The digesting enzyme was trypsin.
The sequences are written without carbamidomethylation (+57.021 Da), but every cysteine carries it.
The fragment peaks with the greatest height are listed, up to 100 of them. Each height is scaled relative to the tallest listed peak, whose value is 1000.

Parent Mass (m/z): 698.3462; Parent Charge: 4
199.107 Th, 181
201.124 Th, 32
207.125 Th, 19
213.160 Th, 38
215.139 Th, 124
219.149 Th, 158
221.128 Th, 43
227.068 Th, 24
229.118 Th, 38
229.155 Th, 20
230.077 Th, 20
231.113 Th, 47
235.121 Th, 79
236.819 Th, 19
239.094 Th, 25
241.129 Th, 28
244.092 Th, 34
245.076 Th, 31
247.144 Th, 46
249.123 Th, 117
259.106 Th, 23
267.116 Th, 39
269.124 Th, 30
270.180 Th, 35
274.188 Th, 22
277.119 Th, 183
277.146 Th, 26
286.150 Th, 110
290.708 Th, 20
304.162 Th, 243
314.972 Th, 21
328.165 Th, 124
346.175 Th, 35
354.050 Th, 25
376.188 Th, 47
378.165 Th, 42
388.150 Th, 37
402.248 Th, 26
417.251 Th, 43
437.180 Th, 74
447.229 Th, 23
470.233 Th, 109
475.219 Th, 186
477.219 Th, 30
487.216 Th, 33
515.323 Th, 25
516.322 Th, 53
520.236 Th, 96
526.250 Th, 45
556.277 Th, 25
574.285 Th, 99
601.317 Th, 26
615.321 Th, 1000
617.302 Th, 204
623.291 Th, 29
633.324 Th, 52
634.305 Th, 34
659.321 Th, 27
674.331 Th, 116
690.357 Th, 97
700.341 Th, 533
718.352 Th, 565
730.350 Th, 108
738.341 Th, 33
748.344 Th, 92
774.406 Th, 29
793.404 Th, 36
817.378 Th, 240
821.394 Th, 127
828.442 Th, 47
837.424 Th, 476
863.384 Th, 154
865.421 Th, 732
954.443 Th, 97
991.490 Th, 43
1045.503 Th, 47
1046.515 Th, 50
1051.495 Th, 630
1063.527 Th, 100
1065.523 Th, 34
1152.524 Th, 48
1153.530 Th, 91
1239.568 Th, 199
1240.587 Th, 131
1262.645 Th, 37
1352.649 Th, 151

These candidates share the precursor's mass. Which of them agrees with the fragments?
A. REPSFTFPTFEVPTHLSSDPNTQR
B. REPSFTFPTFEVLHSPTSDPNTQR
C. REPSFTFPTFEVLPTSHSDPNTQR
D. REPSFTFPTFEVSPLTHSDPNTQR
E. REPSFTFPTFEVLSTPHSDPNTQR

Selected: E, REPSFTFPTFEVLSTPHSDPNTQR. Number of matched b and y ions: 10 for A, 11 for B, 12 for C, 12 for D and 15 for E.

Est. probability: 99%
Peak assignments: 199.107 [internal-PT], 201.124 [internal-LS], 207.125 [internal-PH-CO], 213.160 [internal-VL], 221.128 [internal-FT-CO], 229.118 [internal-EV], 231.113 [internal-FT-H2O], 235.121 [internal-PH], 249.123 [internal-FT], 259.106 [internal-FE-H2O], 269.124 [b2-NH3], 277.119 [internal-FE], 286.150 [b2], 328.165 [internal-TFP-H2O], 346.175 [internal-TFP], 376.188 [internal-FEV], 378.165 [internal-TFE], 437.180 [internal-PHSD], 470.233 [b4], 475.219 [internal-PTFE], 526.250 [y9 2+], 574.285 [internal-PTFEV], 615.321 [y5], 617.302 [b5], 659.321 [y23 4+], 690.357 [a6], 700.341 [b6-H2O], 718.352 [b6], 730.350 [y6], 817.378 [y7], 837.424 [a7], 865.421 [b7], 954.443 [y8], 1045.503 [b9-H2O], 1046.515 [b9-H2O iso1], 1051.495 [y9], 1063.527 [b9], 1152.524 [y10], 1239.568 [y11], 1352.649 [y12]